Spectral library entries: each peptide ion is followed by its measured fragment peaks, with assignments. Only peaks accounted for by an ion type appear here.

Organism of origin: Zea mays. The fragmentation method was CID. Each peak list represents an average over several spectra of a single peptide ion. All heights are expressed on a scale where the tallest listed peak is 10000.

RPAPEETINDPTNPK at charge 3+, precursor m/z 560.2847
m/z 244.160 intensiteit 687 (y_2)
m/z 325.192 intensiteit 580 (b_3)
m/z 341.174 intensiteit 438 (y_3-NH3)
m/z 382.181 intensiteit 538 (b_7-H2O++)
m/z 391.187 intensiteit 379 (b_7++)
m/z 459.240 intensiteit 454 (y_4)
m/z 491.241 intensiteit 392 (y_9-H2O++)
m/z 523.293 intensiteit 665 (a_5)
m/z 551.286 intensiteit 4192 (b_5)
m/z 553.753 intensiteit 590 (b_10-NH3++)
m/z 556.302 intensiteit 5747 (y_5)
m/z 652.329 intensiteit 723 (a_6)
m/z 671.325 intensiteit 2062 (y_6)
m/z 680.324 intensiteit 4783 (b_6)
m/z 753.376 intensiteit 1382 (a_7)
m/z 763.360 intensiteit 3435 (b_7-H2O)
m/z 764.373 intensiteit 765 (b_7-H2O iso1)
m/z 768.343 intensiteit 1975 (y_7-NH3)
m/z 781.371 intensiteit 8999 (b_7)
m/z 785.363 intensiteit 10000 (y_7)
m/z 866.456 intensiteit 2056 (a_8)
m/z 894.453 intensiteit 1232 (b_8)
m/z 898.438 intensiteit 1582 (y_8)
m/z 999.514 intensiteit 801 (y_9)
m/z 1008.487 intensiteit 405 (b_9)
m/z 1123.534 intensiteit 989 (b_10)
Confidence: 99%

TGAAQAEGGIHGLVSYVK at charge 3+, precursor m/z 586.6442
m/z 230.109 intensiteit 2870 (b_3)
m/z 429.205 intensiteit 1701 (b_5)
m/z 451.753 intensiteit 2785 (y_8++)
m/z 565.311 intensiteit 3779 (y_11++)
m/z 580.633 intensiteit 2010 (precursor-H2O+++)
m/z 595.339 intensiteit 2180 (y_5)
m/z 620.833 intensiteit 1441 (y_12-H2O++)
m/z 629.833 intensiteit 3418 (y_12++)
m/z 630.335 intensiteit 4944 (y_12++ iso1)
m/z 665.349 intensiteit 8317 (y_13++)
m/z 708.413 intensiteit 1466 (y_6)
m/z 720.374 intensiteit 3505 (y_14-H2O++)
m/z 720.869 intensiteit 10000 (y_14-NH3++)
m/z 729.379 intensiteit 6691 (y_14++)
m/z 756.389 intensiteit 2805 (y_15-NH3++)
m/z 764.898 intensiteit 6724 (y_15++)
m/z 765.404 intensiteit 7826 (y_15++ iso1)
m/z 765.429 intensiteit 9134 (y_7)
m/z 800.411 intensiteit 2591 (y_16++)
m/z 828.926 intensiteit 2391 (y_17++)
m/z 902.498 intensiteit 6115 (y_8)
m/z 1258.656 intensiteit 2046 (y_12)
Confidence: 99%